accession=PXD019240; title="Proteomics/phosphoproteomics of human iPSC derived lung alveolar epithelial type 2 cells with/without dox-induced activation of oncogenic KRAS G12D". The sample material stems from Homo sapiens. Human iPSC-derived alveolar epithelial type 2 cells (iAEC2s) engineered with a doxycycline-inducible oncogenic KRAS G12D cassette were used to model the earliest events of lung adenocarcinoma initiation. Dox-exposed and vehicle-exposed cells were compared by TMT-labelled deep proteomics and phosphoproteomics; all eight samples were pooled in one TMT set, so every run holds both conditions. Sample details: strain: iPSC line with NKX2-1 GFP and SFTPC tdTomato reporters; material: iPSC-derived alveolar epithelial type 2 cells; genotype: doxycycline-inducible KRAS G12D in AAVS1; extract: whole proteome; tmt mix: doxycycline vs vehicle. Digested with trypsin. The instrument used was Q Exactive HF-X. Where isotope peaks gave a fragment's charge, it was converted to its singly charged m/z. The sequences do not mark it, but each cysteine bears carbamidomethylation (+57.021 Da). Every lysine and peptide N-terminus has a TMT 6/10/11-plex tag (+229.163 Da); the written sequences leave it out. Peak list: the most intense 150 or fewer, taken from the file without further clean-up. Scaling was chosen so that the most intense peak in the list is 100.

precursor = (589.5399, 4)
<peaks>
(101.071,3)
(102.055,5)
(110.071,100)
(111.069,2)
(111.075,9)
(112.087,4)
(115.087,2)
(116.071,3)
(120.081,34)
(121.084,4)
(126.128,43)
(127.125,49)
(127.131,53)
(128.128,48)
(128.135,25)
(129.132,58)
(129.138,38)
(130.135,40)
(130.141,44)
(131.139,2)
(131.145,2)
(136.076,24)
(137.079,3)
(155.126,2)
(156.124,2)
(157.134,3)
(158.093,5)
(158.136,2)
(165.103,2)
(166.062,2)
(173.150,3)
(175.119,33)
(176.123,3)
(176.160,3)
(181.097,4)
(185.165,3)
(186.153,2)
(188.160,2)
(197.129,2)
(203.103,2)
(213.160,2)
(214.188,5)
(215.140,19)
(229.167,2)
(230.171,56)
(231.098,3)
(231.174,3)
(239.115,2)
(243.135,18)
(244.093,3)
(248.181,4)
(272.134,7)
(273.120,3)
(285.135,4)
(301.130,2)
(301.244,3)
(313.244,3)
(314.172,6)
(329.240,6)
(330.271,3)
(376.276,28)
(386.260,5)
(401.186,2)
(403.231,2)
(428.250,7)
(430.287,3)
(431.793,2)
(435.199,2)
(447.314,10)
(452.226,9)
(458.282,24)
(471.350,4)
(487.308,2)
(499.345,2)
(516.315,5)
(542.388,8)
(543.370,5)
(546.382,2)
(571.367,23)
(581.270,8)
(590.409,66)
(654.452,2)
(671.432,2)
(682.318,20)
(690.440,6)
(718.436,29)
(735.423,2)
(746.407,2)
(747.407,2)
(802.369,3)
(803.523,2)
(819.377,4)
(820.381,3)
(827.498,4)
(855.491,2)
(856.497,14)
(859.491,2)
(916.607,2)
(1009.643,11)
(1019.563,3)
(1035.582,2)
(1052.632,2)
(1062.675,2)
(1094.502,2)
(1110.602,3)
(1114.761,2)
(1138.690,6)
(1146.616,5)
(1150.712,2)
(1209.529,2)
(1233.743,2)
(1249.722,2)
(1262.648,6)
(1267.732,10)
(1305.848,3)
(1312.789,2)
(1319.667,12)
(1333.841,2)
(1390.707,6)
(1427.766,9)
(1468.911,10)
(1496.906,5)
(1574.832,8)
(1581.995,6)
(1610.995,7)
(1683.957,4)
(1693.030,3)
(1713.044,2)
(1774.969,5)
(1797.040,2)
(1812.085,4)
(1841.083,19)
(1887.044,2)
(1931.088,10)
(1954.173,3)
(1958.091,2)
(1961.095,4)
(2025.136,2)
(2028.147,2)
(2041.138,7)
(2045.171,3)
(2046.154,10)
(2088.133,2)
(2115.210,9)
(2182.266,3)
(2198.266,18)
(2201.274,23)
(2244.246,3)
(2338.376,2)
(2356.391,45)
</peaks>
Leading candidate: VELFHYQDGAFHTEYNR, probability 99%
PTMs: only the fixed ones | Formula: C105[13C]4H152N27[15N]O31 | Calculated monoisotopic mass: 2354.1283 Da | Error: +0.9 ppm | Source protein: Protein disulfide-isomerase A5 (PDIA5, Q14554) | Position in protein: 108-124 | Species: Homo sapiens | Residues the ladder does not order: Y6-Q7, G9-F11, Y15-N16
Ion assignments: y1 = 175.119, y3 = 452.226, y4 = 581.270, y5 = 682.318, y6 = 819.377, y9 = 1094.502, y10 = 1209.529, b1 = 329.240, b2 = 458.282, b3 = 571.367, b4 = 718.436, b5 = 855.491, b5^2 = 428.250, b7 = 1146.616, y1-NH3 = 158.093, y2-NH3 = 272.134, y3-NH3 = 435.199, y6-H2O^2 = 401.186, a1 = 301.244, a2 = 430.287, a3 = 543.370, a4 = 690.440, a5 = 827.498, int DGA = 244.093, imm Q = 101.071, imm E = 102.055, imm H = 110.071, imm R-NH3 = 112.087, imm F = 120.081, imm Y = 136.076, intact tag = 230.171, tag reporter = 126.128, tag reporter = 127.125, tag reporter = 127.131, tag reporter = 128.128, tag reporter = 128.135, tag reporter = 129.132, tag reporter = 129.138, tag reporter = 130.135, tag reporter = 130.141, tag reporter = 131.139, tag reporter = 131.145, imm H M+1 = 111.075, imm F M+1 = 121.084, imm Y M+1 = 137.079, y1 M+1 = 176.123, intact tag M+1 = 231.174, y6 M+1 = 820.381